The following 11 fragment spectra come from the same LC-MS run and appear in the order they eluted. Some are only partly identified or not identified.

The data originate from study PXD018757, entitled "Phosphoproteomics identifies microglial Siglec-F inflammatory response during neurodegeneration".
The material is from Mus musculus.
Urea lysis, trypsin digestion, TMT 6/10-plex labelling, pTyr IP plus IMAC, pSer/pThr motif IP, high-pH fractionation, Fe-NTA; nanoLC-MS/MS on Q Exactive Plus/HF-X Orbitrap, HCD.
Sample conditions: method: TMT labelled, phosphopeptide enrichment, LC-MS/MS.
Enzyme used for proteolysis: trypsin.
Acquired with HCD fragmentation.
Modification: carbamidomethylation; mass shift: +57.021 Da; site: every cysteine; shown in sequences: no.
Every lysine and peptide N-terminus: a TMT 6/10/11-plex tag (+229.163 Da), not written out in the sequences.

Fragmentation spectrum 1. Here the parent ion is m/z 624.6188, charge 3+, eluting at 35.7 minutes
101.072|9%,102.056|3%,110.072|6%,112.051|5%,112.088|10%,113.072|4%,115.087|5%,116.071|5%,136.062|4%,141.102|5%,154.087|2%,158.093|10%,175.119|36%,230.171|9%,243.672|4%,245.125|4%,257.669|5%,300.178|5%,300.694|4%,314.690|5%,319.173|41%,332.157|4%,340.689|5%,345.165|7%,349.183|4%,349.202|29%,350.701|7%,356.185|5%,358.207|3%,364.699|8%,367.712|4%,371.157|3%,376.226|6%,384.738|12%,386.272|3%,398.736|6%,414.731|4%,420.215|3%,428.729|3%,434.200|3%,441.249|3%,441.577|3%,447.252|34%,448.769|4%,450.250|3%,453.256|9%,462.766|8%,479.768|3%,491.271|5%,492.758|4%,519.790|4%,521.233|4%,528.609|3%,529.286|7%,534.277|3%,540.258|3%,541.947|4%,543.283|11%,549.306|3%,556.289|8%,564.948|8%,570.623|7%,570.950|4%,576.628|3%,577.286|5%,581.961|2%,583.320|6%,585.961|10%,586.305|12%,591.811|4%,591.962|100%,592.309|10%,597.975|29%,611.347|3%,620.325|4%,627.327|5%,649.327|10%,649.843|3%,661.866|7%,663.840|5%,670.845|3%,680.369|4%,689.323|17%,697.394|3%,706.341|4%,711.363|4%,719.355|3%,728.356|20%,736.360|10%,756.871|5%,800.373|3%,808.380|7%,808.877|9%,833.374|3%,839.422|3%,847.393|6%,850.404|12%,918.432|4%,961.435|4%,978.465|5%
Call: S(ph)GSREQAGTPASDGSR
Conf.: 0.65
Runners-up: SGS(ph)REQAGTPASDGSR (confidence 0.30)
These differ only in where the modification sits.
Fragment ions for the first candidate: 101.072 [immonium Q]; 102.056 [immonium E]; 112.088 [immonium R-NH3]; 158.093 [y1-NH3]; 175.119 [y1]; 230.171 [tag ion]; 245.125 [y2-NH3]; 300.178 [b4-H3PO4^2]; 319.173 [y3]; 345.165 [y7^2]; 364.699 [b5-H3PO4^2]; 371.157 [internal PASD]; 428.729 [b6-H3PO4^2]; 434.200 [y4]; 492.758 [b8-H3PO4^2]; 521.233 [y5]; 543.283 [b9-H3PO4^2]; 591.811 [b10-H3PO4^2]; 591.962 [precursor-H3PO4^3]; 627.327 [b11-H3PO4^2]; 670.845 [b12-H3PO4^2]; 689.323 [y7]; 728.356 [b13-H3PO4^2]; 756.871 [b14-H3PO4^2]; 847.393 [y9]; 918.432 [y10]

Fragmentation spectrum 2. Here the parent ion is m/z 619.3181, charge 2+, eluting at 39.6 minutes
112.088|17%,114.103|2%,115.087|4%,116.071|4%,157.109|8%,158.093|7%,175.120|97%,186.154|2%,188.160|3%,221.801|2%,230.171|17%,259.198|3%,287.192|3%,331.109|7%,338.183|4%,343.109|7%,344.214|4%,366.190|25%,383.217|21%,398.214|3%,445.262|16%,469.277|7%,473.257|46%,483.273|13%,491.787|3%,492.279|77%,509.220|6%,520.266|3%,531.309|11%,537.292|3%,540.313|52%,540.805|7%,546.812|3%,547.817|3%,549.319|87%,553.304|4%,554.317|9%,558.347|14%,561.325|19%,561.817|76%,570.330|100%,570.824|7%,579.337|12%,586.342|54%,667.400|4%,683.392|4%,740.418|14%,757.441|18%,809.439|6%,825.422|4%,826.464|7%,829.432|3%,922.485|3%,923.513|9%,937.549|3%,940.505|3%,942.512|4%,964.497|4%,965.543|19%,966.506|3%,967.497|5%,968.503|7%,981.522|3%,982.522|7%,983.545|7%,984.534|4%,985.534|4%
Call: GGELPGS(ph)RR
Conf.: 0.99
Runners-up: n/a
Precursor error: +3.0 ppm; Bond coverage: 7 of 8
Fragment ions: 112.088 [immonium R-NH3]; 157.109 [y1-H2O]; 158.093 [y1-NH3]; 175.120 [y1]; 230.171 [tag ion]; 259.198 [a1]; 287.192 [b1]; 344.214 [b2]; 445.262 [a3]; 473.257 [b3]; 483.273 [b8-H3PO4^2]; 554.317 [y5-H3PO4]; 558.347 [a4]; 570.330 [precursor-H3PO4^2]; 586.342 [b4]; 667.400 [y6-H3PO4]; 683.392 [b5]; 740.418 [b6]; 809.439 [b7-H3PO4]; 965.543 [b8-H3PO4]

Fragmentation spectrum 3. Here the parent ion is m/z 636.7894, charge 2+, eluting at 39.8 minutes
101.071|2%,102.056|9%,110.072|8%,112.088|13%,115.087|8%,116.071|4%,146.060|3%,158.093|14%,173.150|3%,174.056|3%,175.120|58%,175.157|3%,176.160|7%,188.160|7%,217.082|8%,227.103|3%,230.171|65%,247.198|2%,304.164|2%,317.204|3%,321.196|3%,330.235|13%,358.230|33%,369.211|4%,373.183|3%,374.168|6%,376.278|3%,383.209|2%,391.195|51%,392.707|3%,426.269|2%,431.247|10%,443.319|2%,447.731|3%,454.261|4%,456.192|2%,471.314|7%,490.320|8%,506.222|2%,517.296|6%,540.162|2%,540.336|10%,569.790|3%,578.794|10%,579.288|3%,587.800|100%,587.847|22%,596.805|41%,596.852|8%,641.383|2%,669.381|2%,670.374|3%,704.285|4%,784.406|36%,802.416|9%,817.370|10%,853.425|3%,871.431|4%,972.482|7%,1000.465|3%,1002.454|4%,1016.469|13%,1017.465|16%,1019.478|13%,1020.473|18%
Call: QIS(ph)EDSER
Conf.: 0.99
Runners-up: n/a
Precursor error: +3.5 ppm; Bond coverage: 6 of 7
Fragment ions: 101.071 [immonium Q]; 102.056 [immonium E]; 112.088 [immonium R-NH3]; 158.093 [y1-NH3]; 175.120 [y1]; 217.082 [internal SE]; 230.171 [tag ion]; 304.164 [y2]; 330.235 [a1]; 358.230 [b1]; 373.183 [y3-H2O]; 374.168 [y3-NH3]; 391.195 [y3]; 443.319 [a2]; 471.314 [b2]; 506.222 [y4]; 540.336 [b3-H3PO4]; 587.800 [precursor-H3PO4^2]; 669.381 [b4-H3PO4]; 704.285 [y6-H3PO4]; 784.406 [b5-H3PO4]; 817.370 [y7-H3PO4]; 871.431 [b6-H3PO4]

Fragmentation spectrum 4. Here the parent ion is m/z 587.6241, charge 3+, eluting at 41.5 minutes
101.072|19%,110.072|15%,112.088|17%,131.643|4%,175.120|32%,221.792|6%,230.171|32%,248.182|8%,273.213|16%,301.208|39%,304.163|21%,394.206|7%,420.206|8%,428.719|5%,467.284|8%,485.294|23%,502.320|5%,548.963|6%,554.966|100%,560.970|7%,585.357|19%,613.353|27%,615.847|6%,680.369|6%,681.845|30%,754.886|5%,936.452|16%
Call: APSQPPS(ph)PTREER
Conf.: 0.95
Runners-up: n/a
Precursor error: +2.7 ppm; Bond coverage: 6 of 12
Fragment ions: 101.072 [immonium Q]; 112.088 [immonium R-NH3]; 175.120 [y1]; 230.171 [tag ion]; 273.213 [a1]; 301.208 [b1]; 304.163 [y2]; 394.206 [y6^2]; 428.719 [y7-H3PO4^2]; 467.284 [b3-H2O]; 485.294 [b3]; 554.966 [precursor-H3PO4^3]; 585.357 [a4]; 613.353 [b4]; 615.847 [b10-H3PO4^2]; 680.369 [b11-H3PO4^2]; 681.845 [y12-H3PO4^2]

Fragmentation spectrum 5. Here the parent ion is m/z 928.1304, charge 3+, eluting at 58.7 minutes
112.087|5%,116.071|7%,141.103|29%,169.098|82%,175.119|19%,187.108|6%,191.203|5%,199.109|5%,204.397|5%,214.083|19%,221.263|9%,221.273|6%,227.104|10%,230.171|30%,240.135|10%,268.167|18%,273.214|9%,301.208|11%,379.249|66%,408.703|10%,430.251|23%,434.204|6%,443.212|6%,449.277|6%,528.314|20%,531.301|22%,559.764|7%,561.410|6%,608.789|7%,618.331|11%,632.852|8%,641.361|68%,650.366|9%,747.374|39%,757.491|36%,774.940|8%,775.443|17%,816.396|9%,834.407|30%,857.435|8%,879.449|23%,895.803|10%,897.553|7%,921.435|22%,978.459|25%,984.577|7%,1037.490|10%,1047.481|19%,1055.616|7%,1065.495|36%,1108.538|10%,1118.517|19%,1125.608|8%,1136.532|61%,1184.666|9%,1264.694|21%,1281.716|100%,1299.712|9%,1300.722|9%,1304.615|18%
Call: AETSESSGSAPAVPEASAS(ph)PKQR
Conf.: 0.98
Runners-up: n/a
Precursor error: +3.8 ppm; Bond coverage: 13 of 22
Fragment ions: 112.087 [immonium R-NH3]; 141.103 [internal AP-CO]; 169.098 [internal AP]; 175.119 [y1]; 199.109 [internal PE-CO]; 227.104 [internal PE]; 230.171 [tag ion]; 240.135 [internal APA]; 268.167 [internal PAV]; 273.214 [a1]; 301.208 [b1]; 379.249 [y4^2]; 430.251 [b2]; 449.277 [y6-H3PO4^2]; 528.314 [y8-H3PO4^2]; 531.301 [b3]; 618.331 [b4]; 641.361 [y10-H3PO4^2]; 747.374 [b5]; 757.491 [y4]; 774.940 [y13-H3PO4^2]; 816.396 [b6-H2O]; 834.407 [b6]; 897.553 [y6-H3PO4]; 921.435 [b7]; 978.459 [b8]; 984.577 [y7-H3PO4]; 1037.490 [a9]; 1047.481 [b9-H2O]; 1055.616 [y8-H3PO4]; 1065.495 [b9]; 1108.538 [a10]; 1118.517 [b10-H2O]; 1136.532 [b10]; 1184.666 [y9-H3PO4]; 1281.716 [y10-H3PO4]; 1304.615 [b12]

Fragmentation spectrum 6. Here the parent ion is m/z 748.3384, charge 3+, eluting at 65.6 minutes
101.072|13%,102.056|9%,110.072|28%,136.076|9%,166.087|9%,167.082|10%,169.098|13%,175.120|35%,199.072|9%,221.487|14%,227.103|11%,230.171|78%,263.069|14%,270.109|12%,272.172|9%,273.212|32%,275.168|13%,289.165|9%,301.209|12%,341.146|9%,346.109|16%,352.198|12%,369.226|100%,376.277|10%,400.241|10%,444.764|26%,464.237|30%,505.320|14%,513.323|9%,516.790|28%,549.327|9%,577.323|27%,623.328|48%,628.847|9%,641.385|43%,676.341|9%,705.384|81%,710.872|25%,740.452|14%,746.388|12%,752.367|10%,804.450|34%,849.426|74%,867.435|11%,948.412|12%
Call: M(ox)SLQVM(ox)DTEPEGQS(ph)PPR
Conf.: 0.99
Runners-up: n/a
Precursor error: +3.7 ppm; Bond coverage: 7 of 16
Fragment ions: 101.072 [immonium Q]; 102.056 [immonium E]; 175.120 [y1]; 227.103 [internal EP]; 230.171 [tag ion]; 263.069 [internal M(ox)D]; 272.172 [y2]; 352.198 [y3-NH3]; 369.226 [y3]; 400.241 [b2-CH4SO]; 464.237 [b2]; 513.323 [b3-CH4SO]; 549.327 [a3]; 577.323 [b3]; 623.328 [y6-H3PO4]; 641.385 [b4-CH4SO]; 705.384 [b4]; 740.452 [b5-CH4SO]; 752.367 [y7-H3PO4]; 804.450 [b5]; 849.426 [y8-H3PO4]

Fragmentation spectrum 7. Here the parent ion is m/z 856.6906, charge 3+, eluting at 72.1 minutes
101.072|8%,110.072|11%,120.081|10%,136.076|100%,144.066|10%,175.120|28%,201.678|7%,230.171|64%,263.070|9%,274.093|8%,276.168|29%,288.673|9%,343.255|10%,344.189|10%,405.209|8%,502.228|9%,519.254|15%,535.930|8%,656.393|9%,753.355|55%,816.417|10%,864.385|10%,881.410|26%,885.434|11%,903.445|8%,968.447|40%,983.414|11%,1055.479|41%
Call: LM(ox)S(ph)QESYSDM(ox)SSQSFNETR
Conf.: 0.98
Runners-up: n/a
Precursor error: +4.0 ppm; Bond coverage: 9 of 18
Fragment ions: 101.072 [immonium Q]; 120.081 [immonium F]; 136.076 [immonium Y]; 175.120 [y1]; 230.171 [tag ion]; 263.070 [internal DM(ox)]; 276.168 [y2]; 343.255 [b1]; 405.209 [y3]; 502.228 [y4-NH3]; 519.254 [y4]; 753.355 [y6]; 816.417 [b5-H3PO4]; 864.385 [y7-NH3]; 881.410 [y7]; 903.445 [b6-H3PO4]; 968.447 [y8]; 983.414 [b6-H2O]; 1055.479 [y9]

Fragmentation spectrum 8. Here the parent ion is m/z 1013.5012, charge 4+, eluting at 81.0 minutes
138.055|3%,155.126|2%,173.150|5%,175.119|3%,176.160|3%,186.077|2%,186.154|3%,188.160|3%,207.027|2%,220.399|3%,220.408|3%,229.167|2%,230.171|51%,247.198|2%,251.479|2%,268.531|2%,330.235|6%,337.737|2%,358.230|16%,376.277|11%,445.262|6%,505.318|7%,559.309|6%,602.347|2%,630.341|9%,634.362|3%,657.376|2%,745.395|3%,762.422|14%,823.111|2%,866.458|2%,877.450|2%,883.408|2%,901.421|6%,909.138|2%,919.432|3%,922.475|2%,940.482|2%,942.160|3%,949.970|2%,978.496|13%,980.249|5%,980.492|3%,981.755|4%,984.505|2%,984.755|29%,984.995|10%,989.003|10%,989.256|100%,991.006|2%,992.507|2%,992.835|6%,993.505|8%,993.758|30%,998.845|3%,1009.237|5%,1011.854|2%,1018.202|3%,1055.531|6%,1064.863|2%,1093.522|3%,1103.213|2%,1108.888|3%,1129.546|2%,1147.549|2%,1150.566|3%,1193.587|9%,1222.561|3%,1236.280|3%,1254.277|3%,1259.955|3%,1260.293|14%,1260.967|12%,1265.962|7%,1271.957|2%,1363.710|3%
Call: QSNASSDVEVEEKET(ph)NVSKEDTDQEEK
Conf.: 0.40
Runners-up: QSNASSDVEVEEKETNVS(ph)KEDTDQEEK (confidence 0.20); QSNAS(ph)SDVEVEEKETNVSKEDTDQEEK (confidence 0.20); QSNASS(ph)DVEVEEKETNVSKEDTDQEEK (confidence 0.20)
These differ only in where the modification sits.
Fragment ions for the first candidate: 230.171 [tag ion]; 330.235 [a1]; 358.230 [b1]; 376.277 [y1]; 445.262 [b2]; 505.318 [y2]; 559.309 [b3]; 602.347 [a4]; 630.341 [b4]; 634.362 [y3]; 745.395 [y4-NH3]; 762.422 [y4]; 877.450 [y5]; 901.421 [b7-H2O]; 919.432 [b7]; 922.475 [b13-H2O^2]; 940.482 [y12^2]; 978.496 [y6]; 989.003 [precursor-H3PO4^4]; 1009.237 [precursor-NH3^4]; 1093.522 [y7]; 1129.546 [b9-H2O]; 1147.549 [b9]; 1222.561 [y8]

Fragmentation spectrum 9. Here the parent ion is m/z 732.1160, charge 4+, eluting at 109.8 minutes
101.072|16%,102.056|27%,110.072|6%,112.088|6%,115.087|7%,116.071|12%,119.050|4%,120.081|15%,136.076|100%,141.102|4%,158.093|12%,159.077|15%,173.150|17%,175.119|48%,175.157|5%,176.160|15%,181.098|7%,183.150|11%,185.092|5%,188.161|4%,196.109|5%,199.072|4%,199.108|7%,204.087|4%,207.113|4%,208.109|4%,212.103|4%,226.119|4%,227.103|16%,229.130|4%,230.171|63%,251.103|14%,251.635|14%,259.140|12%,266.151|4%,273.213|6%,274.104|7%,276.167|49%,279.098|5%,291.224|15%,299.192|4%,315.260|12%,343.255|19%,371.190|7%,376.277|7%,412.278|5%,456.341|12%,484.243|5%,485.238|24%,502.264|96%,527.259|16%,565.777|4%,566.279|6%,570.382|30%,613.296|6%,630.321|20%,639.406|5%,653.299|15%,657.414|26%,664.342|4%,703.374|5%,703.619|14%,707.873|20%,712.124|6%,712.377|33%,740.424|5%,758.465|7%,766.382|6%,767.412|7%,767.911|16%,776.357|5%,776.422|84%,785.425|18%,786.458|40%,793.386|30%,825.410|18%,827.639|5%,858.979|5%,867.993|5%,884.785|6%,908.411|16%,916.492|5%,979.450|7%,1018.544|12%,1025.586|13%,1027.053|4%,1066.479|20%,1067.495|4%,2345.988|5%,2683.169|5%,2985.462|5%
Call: LINSELGS(ph)PSRADPLSADYQPETR
Conf.: 0.90
Runners-up: LINSELGSPS(ph)RADPLSADYQPETR (confidence 0.10)
These differ only in where the modification sits.
Precursor error: +7.8 ppm; Bond coverage: 14 of 23
Fragment ions for the first candidate: 101.072 [immonium Q]; 102.056 [immonium E]; 112.088 [immonium R-NH3]; 136.076 [immonium Y]; 158.093 [y1-NH3]; 159.077 [internal SA]; 175.119 [y1]; 185.092 [internal PS]; 199.108 [internal PE-CO]; 226.119 [internal QP]; 227.103 [internal PE]; 230.171 [tag ion]; 251.103 [internal DY-CO]; 251.635 [y4^2]; 259.140 [y2-NH3]; 274.104 [internal SAD]; 276.167 [y2]; 279.098 [internal DY]; 315.260 [a1]; 343.255 [b1]; 456.341 [b2]; 484.243 [internal PLSAD]; 485.238 [y4-NH3]; 502.264 [y4]; 527.259 [internal PSRAD]; 570.382 [b3]; 613.296 [y5-NH3]; 630.321 [y5]; 639.406 [b4-H2O]; 657.414 [b4]; 758.465 [a5]; 776.357 [y6-NH3]; 776.422 [b13-H3PO4^2]; 786.458 [b5]; 793.386 [y6]; 825.410 [b13^2]; 908.411 [y7]; 979.450 [y8]; 1025.586 [b8-H3PO4]; 1066.479 [y9]

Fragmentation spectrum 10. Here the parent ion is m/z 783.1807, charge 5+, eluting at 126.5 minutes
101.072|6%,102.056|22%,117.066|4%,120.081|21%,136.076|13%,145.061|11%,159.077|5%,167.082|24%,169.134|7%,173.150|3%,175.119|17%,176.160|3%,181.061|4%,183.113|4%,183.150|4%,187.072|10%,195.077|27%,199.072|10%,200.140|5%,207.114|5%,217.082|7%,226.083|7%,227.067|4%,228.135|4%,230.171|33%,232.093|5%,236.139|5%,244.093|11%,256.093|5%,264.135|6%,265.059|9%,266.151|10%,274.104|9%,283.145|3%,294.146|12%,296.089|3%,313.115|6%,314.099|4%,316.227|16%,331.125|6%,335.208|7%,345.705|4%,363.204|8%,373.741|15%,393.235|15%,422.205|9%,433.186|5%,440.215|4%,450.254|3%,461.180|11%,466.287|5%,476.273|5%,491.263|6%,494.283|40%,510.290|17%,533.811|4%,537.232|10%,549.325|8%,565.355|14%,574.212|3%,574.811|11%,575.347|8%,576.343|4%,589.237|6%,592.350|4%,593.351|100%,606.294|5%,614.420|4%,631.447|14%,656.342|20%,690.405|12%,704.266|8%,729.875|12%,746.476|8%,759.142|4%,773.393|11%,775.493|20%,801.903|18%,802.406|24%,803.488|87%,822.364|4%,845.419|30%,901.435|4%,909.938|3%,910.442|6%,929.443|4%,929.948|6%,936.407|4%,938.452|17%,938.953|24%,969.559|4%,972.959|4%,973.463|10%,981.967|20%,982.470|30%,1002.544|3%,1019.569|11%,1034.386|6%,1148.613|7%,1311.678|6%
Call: YTVPLPS(ph)PVQDSENLSGESGSFYEGTDDKVR
Conf.: 0.90
Runners-up: YTVPLPSPVQDS(ph)ENLSGESGSFYEGTDDKVR (confidence 0.05)
These differ only in where the modification sits.
Precursor error: +2.9 ppm; Bond coverage: 18 of 30
Fragment ions for the first candidate: 101.072 [immonium Q]; 102.056 [immonium E]; 117.066 [internal SG-CO]; 120.081 [immonium F]; 136.076 [immonium Y]; 145.061 [internal SG]; 159.077 [internal GT]; 175.119 [y1]; 187.072 [internal GE]; 199.072 [internal SE-H2O]; 200.140 [internal VQ-CO]; 217.082 [internal SE]; 228.135 [internal VQ]; 230.171 [tag ion]; 232.093 [internal SGS]; 244.093 [internal QD]; 256.093 [internal SGE-H2O]; 265.059 [internal PS(ph)]; 274.104 [internal SGE]; 313.115 [internal QDS-H2O]; 316.227 [y3^2]; 331.125 [internal QDS]; 373.741 [y4^2]; 393.235 [b1]; 440.215 [internal PVQD]; 461.180 [internal PS(ph)PV]; 466.287 [a2]; 476.273 [b2-H2O]; 494.283 [b2]; 510.290 [y7^2]; 565.355 [a3]; 574.811 [y8^2]; 589.237 [internal PS(ph)PVQ]; 593.351 [b3]; 614.420 [y3-NH3]; 631.447 [y3]; 656.342 [y9^2]; 690.405 [b4]; 704.266 [internal PS(ph)PVQD]; 729.875 [y10^2]; 746.476 [y4]; 773.393 [y11^2]; 775.493 [a5]; 801.903 [y12^2]; 802.406 [y12^2 13C]; 803.488 [b5]; 845.419 [y13^2]; 901.435 [y14-NH3^2]; 909.938 [y14^2]; 910.442 [y14^2 13C]; 929.443 [y15-H2O^2]; 929.948 [y15-H2O^2 13C]; 938.452 [y15^2]; 938.953 [y15^2 13C]; 969.559 [b7-H3PO4]; 972.959 [y16-H2O^2]; 973.463 [y16-NH3^2]; 981.967 [y16^2]; 982.470 [y16^2 13C]; 1002.544 [y7-NH3]; 1019.569 [y7]; 1148.613 [y8]; 1311.678 [y9]

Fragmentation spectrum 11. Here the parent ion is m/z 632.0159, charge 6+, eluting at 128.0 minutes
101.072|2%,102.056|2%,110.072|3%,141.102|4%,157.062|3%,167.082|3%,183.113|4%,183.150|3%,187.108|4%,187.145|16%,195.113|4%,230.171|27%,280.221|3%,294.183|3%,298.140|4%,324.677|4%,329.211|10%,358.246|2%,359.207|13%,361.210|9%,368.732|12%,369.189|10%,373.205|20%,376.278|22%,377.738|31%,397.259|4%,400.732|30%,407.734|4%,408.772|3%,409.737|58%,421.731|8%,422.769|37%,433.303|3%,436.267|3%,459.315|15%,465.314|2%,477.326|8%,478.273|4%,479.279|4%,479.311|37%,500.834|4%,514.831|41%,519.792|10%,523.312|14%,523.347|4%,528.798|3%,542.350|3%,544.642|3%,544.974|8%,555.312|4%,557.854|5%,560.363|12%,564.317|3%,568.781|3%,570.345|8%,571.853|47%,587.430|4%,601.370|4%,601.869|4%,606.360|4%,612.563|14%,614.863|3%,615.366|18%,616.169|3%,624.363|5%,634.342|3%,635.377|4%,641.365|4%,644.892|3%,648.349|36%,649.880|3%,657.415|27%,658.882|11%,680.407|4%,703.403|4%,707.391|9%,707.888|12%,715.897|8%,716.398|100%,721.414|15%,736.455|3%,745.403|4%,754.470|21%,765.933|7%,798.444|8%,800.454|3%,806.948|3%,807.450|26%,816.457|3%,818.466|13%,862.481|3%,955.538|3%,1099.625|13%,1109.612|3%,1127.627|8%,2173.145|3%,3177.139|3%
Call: KQELANSSDVTLPDRPLS(ph)PPLTAPPTM(ox)K
Conf.: 0.65
Runners-up: KQELANSSDVT(ph)LPDRPLSPPLTAPPTM(ox)K (confidence 0.20); KQELANSSDVTLPDRPLSPPLT(ph)APPTM(ox)K (confidence 0.15)
These differ only in where the modification sits.
Fragment ions for the first candidate: 101.072 [immonium Q]; 102.056 [immonium E]; 195.113 [internal PP]; 230.171 [tag ion]; 329.211 [y4-CH4SO^2]; 358.246 [b2^2]; 361.210 [y4^2]; 369.189 [internal PDR]; 376.278 [y1]; 377.738 [y5-CH4SO^2]; 400.732 [y5-H2O^2]; 409.737 [y5^2]; 422.769 [b3^2]; 459.315 [y2-CH4SO]; 479.311 [b4^2]; 514.831 [b5^2]; 523.312 [y2]; 560.363 [y3-CH4SO]; 571.853 [b6^2]; 587.430 [b1]; 615.366 [b7^2]; 624.363 [y3]; 649.880 [b8-H2O^2]; 657.415 [y4-CH4SO]; 658.882 [b8^2]; 703.403 [y4-H2O]; 707.391 [b9-H2O^2]; 707.888 [b9-NH3^2]; 716.398 [b9^2]; 721.414 [y4]; 754.470 [y5-CH4SO]; 765.933 [b10^2]; 800.454 [y5-H2O]; 807.450 [b11-H2O^2]; 816.457 [b11^2]; 818.466 [y5]